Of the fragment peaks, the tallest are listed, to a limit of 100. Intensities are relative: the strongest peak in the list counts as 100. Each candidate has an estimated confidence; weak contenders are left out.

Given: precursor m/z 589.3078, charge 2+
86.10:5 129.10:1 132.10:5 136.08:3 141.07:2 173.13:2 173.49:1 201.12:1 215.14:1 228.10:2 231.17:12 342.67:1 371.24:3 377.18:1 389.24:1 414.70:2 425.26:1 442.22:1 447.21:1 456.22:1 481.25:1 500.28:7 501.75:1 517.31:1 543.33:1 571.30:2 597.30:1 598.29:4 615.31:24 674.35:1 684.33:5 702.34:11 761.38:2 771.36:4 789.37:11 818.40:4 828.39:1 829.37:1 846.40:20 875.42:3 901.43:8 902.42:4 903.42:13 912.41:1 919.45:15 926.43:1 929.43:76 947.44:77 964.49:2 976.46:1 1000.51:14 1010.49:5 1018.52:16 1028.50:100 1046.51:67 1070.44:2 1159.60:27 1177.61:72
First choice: RTLEDSSGTVL, probability 0.99
PTMs: none
Elemental formula: C48H84N14O20
Cleavages seen: 8 of 10
Organism: Homo sapiens
Precursor neutral mass: 1176.601 Da
Fragment annotation: L/I immonium at 86.10 | y1 at 132.10 | internal-TV-CO at 173.13 | internal-TV at 201.12 | internal-TL at 215.14 | y2 at 231.17 | b6-H2O^2 at 342.67 | b3 at 371.24 | y4 at 389.24 | b8-H2O^2 at 414.70 | b4 at 500.28 | b5-H2O at 597.30 | b5-NH3 at 598.29 | b5 at 615.31 | a6 at 674.35 | b6-H2O at 684.33 | b6 at 702.34 | a7 at 761.38 | b7-H2O at 771.36 | b7 at 789.37 | a8 at 818.40 | b8-H2O at 828.39 | b8-NH3 at 829.37 | b8 at 846.40 | a9 at 919.45 | b9-H2O at 929.43 | b9 at 947.44 | a10 at 1018.52 | b10-H2O at 1028.50 | b10 at 1046.51 | p at 1177.61

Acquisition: The sample comes from Homo sapiens. The sample: run type: fraction series; strain: SK-N-MC expressing HLA-A*02:01; material: cells; health: Ewing sarcoma; treatment: untreated; extract: HLA class I peptides (bb7.2 immunoprecipitation); fraction: 6. The peptides went into the measurement without being digested by a protease. Data acquired on Orbitrap Fusion.